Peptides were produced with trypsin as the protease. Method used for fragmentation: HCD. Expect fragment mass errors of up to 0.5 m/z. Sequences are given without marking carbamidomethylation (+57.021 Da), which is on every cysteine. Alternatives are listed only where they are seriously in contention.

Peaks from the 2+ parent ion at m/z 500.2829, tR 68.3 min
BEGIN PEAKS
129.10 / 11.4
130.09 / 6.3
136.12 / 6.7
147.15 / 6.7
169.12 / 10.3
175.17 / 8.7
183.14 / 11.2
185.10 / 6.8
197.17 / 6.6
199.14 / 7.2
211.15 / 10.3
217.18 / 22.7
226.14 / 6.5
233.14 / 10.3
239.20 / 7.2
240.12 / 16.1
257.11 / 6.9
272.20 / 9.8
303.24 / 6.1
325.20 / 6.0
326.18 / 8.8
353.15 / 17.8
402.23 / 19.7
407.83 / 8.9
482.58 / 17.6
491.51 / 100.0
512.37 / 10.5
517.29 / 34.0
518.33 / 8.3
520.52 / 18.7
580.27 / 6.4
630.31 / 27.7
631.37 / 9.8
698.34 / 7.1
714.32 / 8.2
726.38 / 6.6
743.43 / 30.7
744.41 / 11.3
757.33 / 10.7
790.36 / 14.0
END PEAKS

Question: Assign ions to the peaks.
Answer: {"y1 +R": 175.17, "y2 +Q": 303.24, "y3 +V": 402.23, "y4 +D": 517.29, "y5 +L": 630.31, "y6 +L": 743.43, "b2 +QQ": 257.11, "y6-NH3": 726.38, "b2-H2O": 239.20, "b2-NH3": 240.12, "b3-NH3": 353.15, "b5-H2O": 580.27, "prec-H2O^2": 491.51, "y4 M+1": 518.33, "y5 M+1": 631.37, "y6 M+1": 744.41}

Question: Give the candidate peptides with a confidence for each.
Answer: QQLLDVQR - 0.99

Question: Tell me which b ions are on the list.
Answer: b2.

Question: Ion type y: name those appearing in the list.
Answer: y1, y2, y3, y4, y5 and y6.